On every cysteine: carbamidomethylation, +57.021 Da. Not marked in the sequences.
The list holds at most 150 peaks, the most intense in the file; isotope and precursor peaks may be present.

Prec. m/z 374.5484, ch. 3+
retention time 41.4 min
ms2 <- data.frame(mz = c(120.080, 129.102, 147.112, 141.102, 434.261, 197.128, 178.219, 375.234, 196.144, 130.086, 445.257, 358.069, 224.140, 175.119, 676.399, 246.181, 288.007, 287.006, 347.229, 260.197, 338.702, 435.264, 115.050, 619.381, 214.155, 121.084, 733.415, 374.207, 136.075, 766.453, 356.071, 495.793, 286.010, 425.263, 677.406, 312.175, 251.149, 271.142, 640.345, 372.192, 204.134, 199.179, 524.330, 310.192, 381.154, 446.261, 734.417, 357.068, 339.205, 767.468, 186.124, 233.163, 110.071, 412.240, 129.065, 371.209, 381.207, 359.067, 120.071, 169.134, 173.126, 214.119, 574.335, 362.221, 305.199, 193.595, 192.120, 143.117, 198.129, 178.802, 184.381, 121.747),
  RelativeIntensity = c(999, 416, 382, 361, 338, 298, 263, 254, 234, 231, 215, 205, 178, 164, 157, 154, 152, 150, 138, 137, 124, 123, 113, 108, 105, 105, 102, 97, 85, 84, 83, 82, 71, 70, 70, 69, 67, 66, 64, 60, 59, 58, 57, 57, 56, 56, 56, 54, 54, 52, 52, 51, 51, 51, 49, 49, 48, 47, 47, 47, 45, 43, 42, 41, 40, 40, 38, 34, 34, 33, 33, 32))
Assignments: 147.112: y1; 246.181: y2; 347.229: y3; 434.261: y4; 676.399: y5; 338.702: y5++; 733.415: y6; 129.102: y1-H2O; 130.086: y1-NH3; 224.140: b2-H2O; 371.209: b3-H2O; 372.192: b3-NH3; 214.155: a2; 120.080: immonium F; 121.084: immonium F 13C; 339.205: y5++ 13C; 435.264: y4 13C; 677.406: y5 13C; 734.417: y6 13C
Best candidate: QLFGK(gg)STVK
Estimated confidence: 99%
Competing matches: none close
Modified residues: a diglycine remnant of ubiquitin on K5
Molecular formula: C50H84N14O15
Theoretical neutral mass: 1120.6241 Da
Explained intensity: 44%
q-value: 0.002
Source protein: Dual specificity protein phosphatase 14 (DUSP14, O95147)
Position in protein: 164-172
Measured neutral mass: 1120.623 Da
Order not shown by the fragments: Q1-F3

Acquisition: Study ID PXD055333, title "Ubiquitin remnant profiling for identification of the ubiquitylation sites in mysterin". The specimen is from Homo sapiens. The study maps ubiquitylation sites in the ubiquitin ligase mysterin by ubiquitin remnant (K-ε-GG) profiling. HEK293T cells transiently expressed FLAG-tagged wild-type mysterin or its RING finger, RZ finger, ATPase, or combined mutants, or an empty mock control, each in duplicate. Conditions of this sample: strain: HEK293T; material: cells; genotype: mysterin RING finger mutant (H4014N) overexpression; extract: K-ε-GG ubiquitin remnant peptide enrichment. Cleaved with trypsin. For these measurements the instrument was Orbitrap Fusion Lumos and fragmentation was done by HCD.